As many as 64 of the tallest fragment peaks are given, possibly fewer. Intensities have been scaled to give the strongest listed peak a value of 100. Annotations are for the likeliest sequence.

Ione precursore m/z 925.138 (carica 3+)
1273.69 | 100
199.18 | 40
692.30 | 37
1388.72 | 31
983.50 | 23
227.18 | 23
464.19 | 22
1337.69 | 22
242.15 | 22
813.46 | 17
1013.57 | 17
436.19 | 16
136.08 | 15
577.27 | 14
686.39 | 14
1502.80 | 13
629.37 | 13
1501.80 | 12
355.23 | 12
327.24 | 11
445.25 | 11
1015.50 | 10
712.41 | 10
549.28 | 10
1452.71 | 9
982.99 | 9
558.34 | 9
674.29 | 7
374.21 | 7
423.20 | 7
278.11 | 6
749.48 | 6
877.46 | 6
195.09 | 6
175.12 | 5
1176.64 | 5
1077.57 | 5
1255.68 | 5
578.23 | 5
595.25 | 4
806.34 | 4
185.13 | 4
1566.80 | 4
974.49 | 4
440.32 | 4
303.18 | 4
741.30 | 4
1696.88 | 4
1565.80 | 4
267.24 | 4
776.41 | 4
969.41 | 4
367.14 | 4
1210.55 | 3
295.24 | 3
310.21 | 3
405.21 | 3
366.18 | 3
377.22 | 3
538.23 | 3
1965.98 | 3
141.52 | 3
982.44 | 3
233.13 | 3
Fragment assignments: 175.12 = y1 +R; 303.18 = y3 +GA; 374.21 = y4 +A; 445.25 = y5 +A; 558.34 = y6 +L; 629.37 = y7 +A; 776.41 = y8 +M[Oxidation]; 877.46 = y9 +T; 1077.57 = y11 +SL; 1337.69 = y13 +PY; 1452.71 = y14 +D; 1565.80 = y15 +I; 227.18 = b2 +IL; 355.23 = b4 +AG; 712.41 = y8-CH4SO; 813.46 = y9-CH4SO; 1013.57 = y11-CH4SO; 1176.64 = y12-CH4SO; 1273.69 = y13-CH4SO; 1388.72 = y14-CH4SO; 1501.80 = y15-CH4SO; 199.18 = a2; 327.24 = a4; 242.15 = int LAG; 366.18 = int HID; 367.14 = int GDGH; 405.21 = int AGLY; 423.20 = int DGHI; 464.19 = int PGDGH; 577.27 = int PGDGHI; 136.08 = imm Y; 1502.80 = y15-CH4SO M+1; 1566.80 = y15 M+1
Candidate peptides:
- ILAGLYNPGDGHIDPYSLTM[Oxidation]ALAAGAR (99%)
Formula: C123H193N33O38S | Theoretical neutral mass: 2772.3905 Da | Matched intensity: 69% | Source protein: Dimethylglycine dehydrogenase, mitochondrial (Dmgdh, Q9DBT9) | Precursor neutral mass: 2772.392 Da

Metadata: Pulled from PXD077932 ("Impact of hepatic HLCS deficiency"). The sample is from Mus musculus. Experimental condition: run type: fraction series; material: liver; genotype: Hlcs floxed; time: 24 h fasted; tmt mix: eGFP-injected control and iCre-injected Hlcs liver knockout; fraction: 9. enzyme=trypsin. The instrument was Orbitrap Fusion Lumos, and the fragmentation method was HCD.